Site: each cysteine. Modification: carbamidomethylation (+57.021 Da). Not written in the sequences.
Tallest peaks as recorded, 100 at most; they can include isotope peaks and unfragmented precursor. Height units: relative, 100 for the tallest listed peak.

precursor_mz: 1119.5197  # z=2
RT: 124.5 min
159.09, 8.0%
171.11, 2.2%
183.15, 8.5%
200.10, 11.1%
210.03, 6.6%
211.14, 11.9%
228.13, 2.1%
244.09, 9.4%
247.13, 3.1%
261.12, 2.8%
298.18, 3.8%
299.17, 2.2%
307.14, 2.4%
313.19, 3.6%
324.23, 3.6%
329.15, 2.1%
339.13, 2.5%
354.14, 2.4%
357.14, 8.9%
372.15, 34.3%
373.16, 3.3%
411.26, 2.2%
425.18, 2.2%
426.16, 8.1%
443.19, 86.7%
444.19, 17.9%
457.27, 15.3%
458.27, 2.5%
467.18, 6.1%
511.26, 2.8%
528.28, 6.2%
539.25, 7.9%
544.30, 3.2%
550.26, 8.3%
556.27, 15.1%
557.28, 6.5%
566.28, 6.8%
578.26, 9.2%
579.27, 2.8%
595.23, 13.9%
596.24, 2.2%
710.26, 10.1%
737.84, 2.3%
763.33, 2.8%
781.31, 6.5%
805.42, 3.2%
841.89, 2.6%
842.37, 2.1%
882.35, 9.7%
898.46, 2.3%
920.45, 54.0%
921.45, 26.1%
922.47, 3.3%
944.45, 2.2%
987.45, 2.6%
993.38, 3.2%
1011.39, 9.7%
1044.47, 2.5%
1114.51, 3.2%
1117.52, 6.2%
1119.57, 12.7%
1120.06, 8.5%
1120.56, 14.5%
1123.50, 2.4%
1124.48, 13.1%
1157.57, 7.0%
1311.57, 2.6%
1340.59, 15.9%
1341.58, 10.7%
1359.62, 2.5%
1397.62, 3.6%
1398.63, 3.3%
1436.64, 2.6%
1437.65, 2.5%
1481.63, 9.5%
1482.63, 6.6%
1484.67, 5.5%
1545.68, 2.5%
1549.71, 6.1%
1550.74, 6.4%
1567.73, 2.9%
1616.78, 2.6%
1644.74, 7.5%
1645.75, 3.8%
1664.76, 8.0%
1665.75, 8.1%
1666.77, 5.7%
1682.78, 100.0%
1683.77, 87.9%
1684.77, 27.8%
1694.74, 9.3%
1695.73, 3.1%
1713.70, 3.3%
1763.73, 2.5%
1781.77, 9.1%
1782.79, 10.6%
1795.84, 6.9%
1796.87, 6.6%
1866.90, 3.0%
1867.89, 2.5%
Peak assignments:
- y2 +LD, 247.13
- y4 +PL, 457.27
- y5 +S, 544.30
- y8 +PAW, 898.46
- y13, 1397.62
- y14 +S, 1484.67
- y16 +PT, 1682.78
- y17 +I, 1795.84
- y18 +A, 1866.90
- b2 +NE, 244.09
- b3 +Q, 372.15
- b4 +A, 443.19
- b5 +I, 556.27
- b13, 1340.59
- b16 +PAW, 1694.74
- b17 +S, 1781.77
- y15-H2O, 1567.73
- y16-H2O, 1664.76
- b3-H2O, 354.14
- b4-H2O, 425.18
- b4-NH3, 426.16
- b5-NH3, 539.25
- b17-H2O, 1763.73
- a5, 528.28
- int(IP-CO), 183.15
- int(QA), 200.10
- int(IP), 211.14
- int(SPL), 298.18
- int(QAI), 313.19
- int(PLL), 324.23
- int(EQA), 329.15
- immonium W, 159.09
- b3 isotope, 373.16
- b4 isotope, 444.19
- y4 isotope, 458.27
- b5 isotope, 557.28
- b13 isotope, 1341.58
- y13 isotope, 1398.63
- y16 isotope, 1683.77
- y16 2nd isotope, 1684.77
- b16 isotope, 1695.73
- b17 isotope, 1782.79
- y18 isotope, 1867.89
Peptide candidates: {"NEQAIPTSGFASDPAWSPLLD with a sodium ion in place of a proton (+21.982 Da); the site is not settled": "90%"}
Precursor neutral mass: 2237.025 Da

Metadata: Digestion: trypsin. Recorded on Q Exactive.